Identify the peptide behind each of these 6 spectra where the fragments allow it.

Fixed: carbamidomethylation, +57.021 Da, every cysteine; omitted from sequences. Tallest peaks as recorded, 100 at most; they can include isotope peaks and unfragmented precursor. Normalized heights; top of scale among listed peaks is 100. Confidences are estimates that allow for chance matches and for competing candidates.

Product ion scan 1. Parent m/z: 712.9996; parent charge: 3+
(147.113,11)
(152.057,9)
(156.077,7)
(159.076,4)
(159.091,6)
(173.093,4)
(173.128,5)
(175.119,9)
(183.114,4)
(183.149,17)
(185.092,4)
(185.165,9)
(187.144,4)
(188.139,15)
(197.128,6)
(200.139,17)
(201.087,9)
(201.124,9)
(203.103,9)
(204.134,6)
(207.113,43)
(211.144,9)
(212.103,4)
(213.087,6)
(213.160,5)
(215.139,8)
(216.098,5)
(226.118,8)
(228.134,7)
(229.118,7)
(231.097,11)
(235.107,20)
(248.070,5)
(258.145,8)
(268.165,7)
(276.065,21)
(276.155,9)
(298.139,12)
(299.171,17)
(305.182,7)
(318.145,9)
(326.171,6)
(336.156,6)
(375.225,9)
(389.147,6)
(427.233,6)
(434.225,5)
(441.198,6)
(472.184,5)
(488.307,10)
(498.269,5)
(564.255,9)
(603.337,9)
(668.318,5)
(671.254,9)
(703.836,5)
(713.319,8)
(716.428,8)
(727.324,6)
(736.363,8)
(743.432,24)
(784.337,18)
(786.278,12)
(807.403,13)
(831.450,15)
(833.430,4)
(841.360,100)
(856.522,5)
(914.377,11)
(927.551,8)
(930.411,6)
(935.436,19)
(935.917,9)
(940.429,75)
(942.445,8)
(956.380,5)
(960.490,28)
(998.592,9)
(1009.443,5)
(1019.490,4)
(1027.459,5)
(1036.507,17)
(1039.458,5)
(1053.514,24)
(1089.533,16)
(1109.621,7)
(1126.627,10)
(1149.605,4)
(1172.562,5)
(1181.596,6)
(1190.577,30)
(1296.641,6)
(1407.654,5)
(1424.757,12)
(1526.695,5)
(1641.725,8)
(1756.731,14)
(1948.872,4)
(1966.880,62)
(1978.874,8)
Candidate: unknown

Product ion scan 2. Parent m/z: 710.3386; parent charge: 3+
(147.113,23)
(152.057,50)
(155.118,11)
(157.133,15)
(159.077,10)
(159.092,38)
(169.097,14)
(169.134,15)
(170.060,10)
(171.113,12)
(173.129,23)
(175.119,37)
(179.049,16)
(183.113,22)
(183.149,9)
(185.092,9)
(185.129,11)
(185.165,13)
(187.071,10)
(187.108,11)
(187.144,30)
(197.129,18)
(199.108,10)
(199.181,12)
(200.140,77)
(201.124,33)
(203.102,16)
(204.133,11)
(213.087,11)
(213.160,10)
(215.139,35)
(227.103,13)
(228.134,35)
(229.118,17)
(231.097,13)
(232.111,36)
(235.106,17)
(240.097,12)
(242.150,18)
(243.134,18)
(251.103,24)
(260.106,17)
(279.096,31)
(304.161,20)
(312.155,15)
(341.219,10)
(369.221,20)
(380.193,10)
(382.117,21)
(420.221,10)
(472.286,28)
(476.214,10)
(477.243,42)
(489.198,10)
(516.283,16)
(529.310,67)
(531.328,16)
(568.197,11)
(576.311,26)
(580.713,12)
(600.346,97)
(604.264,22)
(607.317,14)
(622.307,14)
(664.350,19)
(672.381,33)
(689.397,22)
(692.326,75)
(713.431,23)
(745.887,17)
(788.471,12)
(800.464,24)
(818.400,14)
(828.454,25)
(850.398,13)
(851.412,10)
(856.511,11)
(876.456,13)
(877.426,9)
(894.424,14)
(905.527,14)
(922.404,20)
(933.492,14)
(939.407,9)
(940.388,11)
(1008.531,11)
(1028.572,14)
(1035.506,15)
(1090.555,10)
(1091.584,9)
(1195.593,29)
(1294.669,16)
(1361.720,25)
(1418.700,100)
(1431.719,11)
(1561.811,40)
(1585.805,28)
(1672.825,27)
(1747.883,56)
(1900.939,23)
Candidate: EHINLGCDVDFDIAGPSIR via the M+1 peak
Confidence: very low
Other possibilities: EHIN[Deamidated]LGCDVDFDIAGPSIR [very low]
Peak assignments (first sequence):
600.35  y6+
529.31  y5+
175.12  y1+
228.13  y4-NH3++
472.29  y4+
828.45  y8+
713.43  y7+
304.16  b5++
664.35  b6+
607.32  b5+
1090.56  y10+
380.19  b3+
939.41  b8+

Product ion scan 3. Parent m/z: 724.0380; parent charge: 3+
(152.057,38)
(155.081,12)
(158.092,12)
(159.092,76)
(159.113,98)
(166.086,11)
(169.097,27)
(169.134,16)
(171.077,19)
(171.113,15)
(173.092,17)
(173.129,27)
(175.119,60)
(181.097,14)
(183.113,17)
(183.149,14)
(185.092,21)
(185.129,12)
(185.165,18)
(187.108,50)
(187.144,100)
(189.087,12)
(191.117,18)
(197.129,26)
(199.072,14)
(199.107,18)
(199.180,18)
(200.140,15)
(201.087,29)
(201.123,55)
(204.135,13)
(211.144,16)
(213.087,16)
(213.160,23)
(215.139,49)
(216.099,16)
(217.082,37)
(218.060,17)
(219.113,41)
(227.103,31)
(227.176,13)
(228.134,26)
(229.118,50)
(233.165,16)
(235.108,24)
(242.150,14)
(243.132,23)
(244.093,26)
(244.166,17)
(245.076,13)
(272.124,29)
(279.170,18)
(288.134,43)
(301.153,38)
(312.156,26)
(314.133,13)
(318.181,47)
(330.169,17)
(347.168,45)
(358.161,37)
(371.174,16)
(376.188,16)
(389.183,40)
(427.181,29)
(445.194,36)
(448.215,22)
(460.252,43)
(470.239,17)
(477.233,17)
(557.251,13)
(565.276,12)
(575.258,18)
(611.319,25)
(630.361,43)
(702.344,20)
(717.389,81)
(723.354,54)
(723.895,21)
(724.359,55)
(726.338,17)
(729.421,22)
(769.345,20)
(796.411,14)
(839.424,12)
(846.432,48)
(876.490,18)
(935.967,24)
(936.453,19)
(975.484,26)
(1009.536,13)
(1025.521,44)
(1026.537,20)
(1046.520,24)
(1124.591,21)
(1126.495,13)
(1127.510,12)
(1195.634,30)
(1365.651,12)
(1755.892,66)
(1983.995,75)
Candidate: SVIDLRPEDVAQ[Deamidated]ESGILGDR
Confidence: high
Theoretical neutral mass: 2169.0913 Da; Precursor error: +0.4 ppm; Backbone bonds with an ion: 12 of 19; Protein match: Synaptotagmin-like protein 4 (Sytl4, Q9R0Q1); Residues the ladder does not order: S1-V2, L5-D9, G15-I16, G18-D19
Peak assignments:
159.11  a2+
717.39  y7+
1984.00  y18+
1755.89  y16+
175.12  y1+
187.11  b2+
846.43  y8+
347.17  y3+
1025.52  b9+
460.25  y4+
630.36  y6+
1195.63  b11+
169.10  b2-H2O+
975.48  y9+
935.97  y17++
1046.52  y10+
1124.59  b10+
158.09  y1-NH3+

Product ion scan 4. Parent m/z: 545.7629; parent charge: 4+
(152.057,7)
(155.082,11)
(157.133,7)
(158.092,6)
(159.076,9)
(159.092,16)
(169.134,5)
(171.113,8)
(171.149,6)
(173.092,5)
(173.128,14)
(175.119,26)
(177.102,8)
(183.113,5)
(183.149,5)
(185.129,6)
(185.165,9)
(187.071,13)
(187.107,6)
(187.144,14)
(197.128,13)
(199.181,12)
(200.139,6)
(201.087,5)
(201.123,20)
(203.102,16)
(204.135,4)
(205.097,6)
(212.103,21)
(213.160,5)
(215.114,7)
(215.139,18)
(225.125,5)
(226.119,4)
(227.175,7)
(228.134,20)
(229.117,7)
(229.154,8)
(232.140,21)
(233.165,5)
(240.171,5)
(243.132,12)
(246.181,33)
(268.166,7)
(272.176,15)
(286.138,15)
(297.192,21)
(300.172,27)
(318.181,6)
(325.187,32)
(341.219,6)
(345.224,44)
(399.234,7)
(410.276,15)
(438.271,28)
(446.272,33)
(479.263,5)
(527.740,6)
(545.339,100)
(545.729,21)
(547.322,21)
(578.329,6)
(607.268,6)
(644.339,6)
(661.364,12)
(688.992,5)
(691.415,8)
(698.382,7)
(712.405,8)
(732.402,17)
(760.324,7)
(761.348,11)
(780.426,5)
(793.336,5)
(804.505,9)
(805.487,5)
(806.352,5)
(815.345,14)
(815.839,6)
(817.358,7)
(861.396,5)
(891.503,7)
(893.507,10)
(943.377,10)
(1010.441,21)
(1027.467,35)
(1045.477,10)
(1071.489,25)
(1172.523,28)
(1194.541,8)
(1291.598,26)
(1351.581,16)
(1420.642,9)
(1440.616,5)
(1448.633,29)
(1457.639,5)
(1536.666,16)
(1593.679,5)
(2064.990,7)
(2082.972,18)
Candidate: PGGLLLGDEAPNFEANTTIGR, carrying a calcium ion in place of two protons (+37.947 Da) at an undetermined site
Confidence: fairly high
Protein match: Peroxiredoxin-6 (Prdx6, O08709)
Peak assignments:
345.22  y3+
446.27  y4+
325.19  b4+
1448.63  b14+
438.27  b5+
175.12  y1+
212.10  b3+
232.14  y2+
297.19  a4+
228.13  int GGL
2082.97  y20+
732.40  y7+
410.28  a5+
286.14  int LGD
815.35  y15++
661.36  y6+
155.08  b2+
1420.64  a14+
215.11  y2-NH3+
341.22  int GGLL
815.84  y15++ iso1
644.34  y6-NH3+
158.09  y1-NH3+
1440.62  y13-NH3+
1457.64  y13+

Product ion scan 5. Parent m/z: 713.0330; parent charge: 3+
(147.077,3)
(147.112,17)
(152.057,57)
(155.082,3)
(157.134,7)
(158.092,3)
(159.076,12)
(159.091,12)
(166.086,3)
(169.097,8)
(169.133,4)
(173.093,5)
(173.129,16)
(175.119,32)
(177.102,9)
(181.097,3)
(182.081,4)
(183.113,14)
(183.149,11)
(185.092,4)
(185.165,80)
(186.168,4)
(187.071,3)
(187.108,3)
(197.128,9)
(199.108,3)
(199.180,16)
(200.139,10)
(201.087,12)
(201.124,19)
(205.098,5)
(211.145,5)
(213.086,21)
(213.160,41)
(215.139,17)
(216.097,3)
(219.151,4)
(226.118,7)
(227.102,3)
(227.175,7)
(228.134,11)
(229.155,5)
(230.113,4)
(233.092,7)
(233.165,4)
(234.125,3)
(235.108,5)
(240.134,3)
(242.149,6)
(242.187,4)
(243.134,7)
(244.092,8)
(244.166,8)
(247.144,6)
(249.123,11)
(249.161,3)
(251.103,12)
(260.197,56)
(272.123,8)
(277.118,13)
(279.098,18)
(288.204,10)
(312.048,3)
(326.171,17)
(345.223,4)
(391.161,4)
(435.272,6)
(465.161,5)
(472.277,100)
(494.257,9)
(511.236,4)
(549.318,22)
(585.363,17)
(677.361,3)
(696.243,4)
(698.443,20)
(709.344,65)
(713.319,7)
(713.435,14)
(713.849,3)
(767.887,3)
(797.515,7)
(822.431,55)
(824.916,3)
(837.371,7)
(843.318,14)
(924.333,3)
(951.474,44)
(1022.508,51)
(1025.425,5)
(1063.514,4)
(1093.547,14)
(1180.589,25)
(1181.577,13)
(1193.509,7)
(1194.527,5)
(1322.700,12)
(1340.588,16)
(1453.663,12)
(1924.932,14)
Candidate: IVFENPDPSDGFVLIPDLK + a sodium ion in place of a proton (+21.982 Da) (site open)
Confidence: fairly high
Protein match: m7GpppX diphosphatase (Dcps, Q9DAR7)
Peak assignments:
472.28  y4+
185.17  a2+
260.20  y2+
213.16  b2+
698.44  y6+
585.36  y5+
326.17  int IPD
147.11  y1+
1340.59  b12+
1924.93  y17+
1193.51  b11+
797.52  y7+
837.37  b7+
242.19  y2-H2O+
186.17  a2+ iso1
391.16  int FEN
824.92  y15++
767.89  y14++

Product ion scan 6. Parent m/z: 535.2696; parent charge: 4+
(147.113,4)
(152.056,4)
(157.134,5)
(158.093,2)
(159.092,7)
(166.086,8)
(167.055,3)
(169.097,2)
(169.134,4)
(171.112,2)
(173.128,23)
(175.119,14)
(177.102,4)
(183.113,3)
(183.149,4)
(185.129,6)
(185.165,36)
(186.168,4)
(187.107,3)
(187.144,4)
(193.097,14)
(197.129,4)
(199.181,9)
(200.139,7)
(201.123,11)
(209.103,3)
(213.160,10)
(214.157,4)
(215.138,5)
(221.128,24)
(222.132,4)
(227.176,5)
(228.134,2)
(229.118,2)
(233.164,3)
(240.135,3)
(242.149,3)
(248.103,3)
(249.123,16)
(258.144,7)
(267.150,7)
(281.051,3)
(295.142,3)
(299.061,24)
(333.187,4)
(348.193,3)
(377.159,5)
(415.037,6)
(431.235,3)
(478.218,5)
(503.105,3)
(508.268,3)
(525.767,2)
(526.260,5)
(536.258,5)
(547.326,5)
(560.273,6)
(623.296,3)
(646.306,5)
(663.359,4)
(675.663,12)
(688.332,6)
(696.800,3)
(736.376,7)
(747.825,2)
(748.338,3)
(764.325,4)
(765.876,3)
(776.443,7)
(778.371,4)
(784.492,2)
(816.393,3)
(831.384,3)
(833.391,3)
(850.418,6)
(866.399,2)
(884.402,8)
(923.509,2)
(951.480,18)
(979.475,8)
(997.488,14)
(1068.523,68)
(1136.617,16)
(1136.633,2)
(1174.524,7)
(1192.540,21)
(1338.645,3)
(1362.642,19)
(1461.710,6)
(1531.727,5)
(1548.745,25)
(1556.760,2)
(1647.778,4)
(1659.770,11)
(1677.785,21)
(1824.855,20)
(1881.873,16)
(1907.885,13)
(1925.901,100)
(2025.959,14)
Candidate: unknown

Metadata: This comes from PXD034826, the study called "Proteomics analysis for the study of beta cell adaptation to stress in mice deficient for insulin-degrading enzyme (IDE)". The material is from Mus musculus. Proteins were subjected to digestion with trypsin. Mass spectrometer: timsTOF. Peaks come from MaxQuant's processed lists, in which most multiply charged fragments are given as 1+.